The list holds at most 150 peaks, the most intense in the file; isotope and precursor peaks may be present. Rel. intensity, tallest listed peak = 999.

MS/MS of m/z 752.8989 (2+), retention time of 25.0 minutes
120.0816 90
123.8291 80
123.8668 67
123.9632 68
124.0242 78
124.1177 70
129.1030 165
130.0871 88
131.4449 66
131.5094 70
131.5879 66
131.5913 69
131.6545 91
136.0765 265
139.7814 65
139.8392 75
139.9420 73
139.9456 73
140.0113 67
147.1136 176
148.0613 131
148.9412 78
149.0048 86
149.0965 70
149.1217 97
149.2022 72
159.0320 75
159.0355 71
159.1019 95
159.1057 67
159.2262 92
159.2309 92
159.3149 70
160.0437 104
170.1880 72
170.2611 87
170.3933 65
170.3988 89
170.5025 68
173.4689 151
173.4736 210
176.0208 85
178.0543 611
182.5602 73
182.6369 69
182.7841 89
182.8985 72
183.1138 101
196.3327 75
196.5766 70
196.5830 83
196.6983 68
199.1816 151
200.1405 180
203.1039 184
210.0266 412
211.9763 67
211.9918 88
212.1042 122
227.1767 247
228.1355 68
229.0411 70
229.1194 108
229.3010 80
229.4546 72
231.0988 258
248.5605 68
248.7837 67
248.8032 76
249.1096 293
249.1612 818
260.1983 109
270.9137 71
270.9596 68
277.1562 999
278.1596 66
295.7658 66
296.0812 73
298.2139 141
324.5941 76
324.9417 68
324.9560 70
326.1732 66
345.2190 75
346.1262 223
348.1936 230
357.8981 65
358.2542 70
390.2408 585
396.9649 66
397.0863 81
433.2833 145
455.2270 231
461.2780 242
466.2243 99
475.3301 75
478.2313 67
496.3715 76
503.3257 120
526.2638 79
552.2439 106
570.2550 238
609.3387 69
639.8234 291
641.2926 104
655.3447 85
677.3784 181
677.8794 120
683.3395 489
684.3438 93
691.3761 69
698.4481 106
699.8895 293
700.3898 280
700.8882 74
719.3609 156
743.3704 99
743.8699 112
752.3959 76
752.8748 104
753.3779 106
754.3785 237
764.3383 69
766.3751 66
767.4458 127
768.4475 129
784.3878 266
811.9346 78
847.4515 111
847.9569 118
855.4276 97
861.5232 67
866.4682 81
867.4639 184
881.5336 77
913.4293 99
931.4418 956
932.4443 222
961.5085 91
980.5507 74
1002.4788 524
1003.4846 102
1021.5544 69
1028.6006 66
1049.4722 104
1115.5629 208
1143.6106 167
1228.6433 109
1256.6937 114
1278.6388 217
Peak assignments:
ion	m/z
y1 +E	148.06
y2 +T	249.11
y6	719.36
y8 +PD	931.44
y8^2+	466.22
y9 +A	1002.48
y10 +L	1115.56
y11 +I	1228.64
b2 +YI	277.16
b3 +I	390.24
b4 +L	503.33
b10	1143.61
b11 +I	1256.69
y2-H2O	231.10
y8-H2O	913.43
a2	249.16
a4	475.33
internal ILA	298.21
internal PDNK	455.23
internal PDNKD	570.26
internal PDNKDI	683.34
imm. Y	136.08
b2 isotope	278.16
internal PDNKDI isotope	684.34
y8 isotope	932.44
y9 isotope	1003.48
Candidate: YIILAPDNKDITE [secure, 99%]
Modifications: none; Elemental formula: C68H109N15O23; Calculated monoisotopic mass: 1503.7821 Da; Precursor error: +0.8 ppm; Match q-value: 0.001; From protein: Sulfatase-modifying factor enzyme-like domain-containing protein (KsCSTR_29550, A0A6G7GSK6); Residues: 188-200; Protein's organism: Kuenenia stuttgartiensis; Observed mass: 1503.783 Da; Cleavage: one end was not made by the enzyme; Residues the ladder does not order: Y1-I2, P6-D7, N8-D10

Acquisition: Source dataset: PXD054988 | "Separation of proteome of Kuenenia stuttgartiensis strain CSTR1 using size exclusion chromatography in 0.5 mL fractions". Organism(s): Candidatus Kuenenia stuttgartensis. Conditions of this sample: run type: fraction series; strain: CSTR1; material: cell extract; extract: size exclusion fraction F17 (0.5 mL); fraction: F17. Digestion was done with trypsin. Data were collected with HCD fragmentation on Orbitrap Fusion.